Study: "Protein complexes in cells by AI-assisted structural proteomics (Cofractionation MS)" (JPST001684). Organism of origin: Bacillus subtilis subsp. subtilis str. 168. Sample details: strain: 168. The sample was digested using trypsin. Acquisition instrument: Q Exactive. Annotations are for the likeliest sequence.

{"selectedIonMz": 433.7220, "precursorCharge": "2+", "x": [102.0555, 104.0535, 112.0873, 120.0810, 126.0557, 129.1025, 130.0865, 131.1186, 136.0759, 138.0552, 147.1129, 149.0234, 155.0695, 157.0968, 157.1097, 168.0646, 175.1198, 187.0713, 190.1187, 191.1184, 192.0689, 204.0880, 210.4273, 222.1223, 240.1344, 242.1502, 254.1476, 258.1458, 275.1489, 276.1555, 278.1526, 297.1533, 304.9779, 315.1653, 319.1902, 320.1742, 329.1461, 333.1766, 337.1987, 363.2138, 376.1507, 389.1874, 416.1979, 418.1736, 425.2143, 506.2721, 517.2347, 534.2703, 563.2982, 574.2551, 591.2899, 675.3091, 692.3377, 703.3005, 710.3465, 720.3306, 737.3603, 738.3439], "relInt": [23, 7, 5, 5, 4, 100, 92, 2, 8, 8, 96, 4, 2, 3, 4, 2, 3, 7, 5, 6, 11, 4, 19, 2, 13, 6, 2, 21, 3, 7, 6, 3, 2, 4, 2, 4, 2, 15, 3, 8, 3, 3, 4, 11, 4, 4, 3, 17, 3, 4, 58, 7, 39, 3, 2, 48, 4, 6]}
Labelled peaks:
- 147.11: y1
- 276.16: y2
- 333.18: y3
- 710.35: y6
- 320.17: b2
- 534.27: b4
- 591.29: b5
- 720.33: b6
- 129.10: y1-H2O
- 130.09: y1-NH3
- 258.15: y2-H2O
- 315.17: y3-H2O
- 418.17: b3-NH3
- 517.23: b4-NH3
- 574.26: b5-NH3
- 703.30: b6-NH3
- 506.27: a4
- 563.30: a5
- 692.34: a6
- 425.21: prec-NH3^2
- 157.10: int VG
- 187.07: int GE
- 102.06: imm(E)
- 112.09: imm(R-NH3)
- 136.08: imm(Y)
Peptide: RYDVGEK
Confidence in the match: secure
Mods: none
Elemental formula: C37H59N11O13
Calculated monoisotopic mass: 865.4294 Da
Precursor mass error: +0.1 ppm
Bond coverage: 5 of 6
Order not shown by the fragments: D3-V4